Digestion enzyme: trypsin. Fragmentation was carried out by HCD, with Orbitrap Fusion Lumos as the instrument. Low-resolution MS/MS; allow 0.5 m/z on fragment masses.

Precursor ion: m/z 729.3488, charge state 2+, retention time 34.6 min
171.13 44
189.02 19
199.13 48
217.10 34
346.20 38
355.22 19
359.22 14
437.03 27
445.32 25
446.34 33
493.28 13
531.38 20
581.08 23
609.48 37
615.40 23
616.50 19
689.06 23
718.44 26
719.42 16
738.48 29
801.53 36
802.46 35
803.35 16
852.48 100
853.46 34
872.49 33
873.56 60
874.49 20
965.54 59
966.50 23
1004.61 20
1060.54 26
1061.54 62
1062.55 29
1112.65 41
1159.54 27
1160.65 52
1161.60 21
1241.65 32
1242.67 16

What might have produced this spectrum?
* SEEFLNEYSLAR 0.99

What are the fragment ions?
852.48: y7
965.54: y8
199.13: b2-H2O
1112.65: y9
346.20: b3
609.48: y5
853.46: y7 13C
217.10: b2
446.34: y4
1241.65: y10
738.48: y6
966.50: y8 13C
189.02: a2
1242.67: y10 13C
359.22: y3
493.28: b4

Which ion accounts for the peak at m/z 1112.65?
The peak at m/z 1112.65 comes from y9, that is, the last 9 residues (FLNEYSLAR), charge 1+.

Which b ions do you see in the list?
b2, b3 and b4.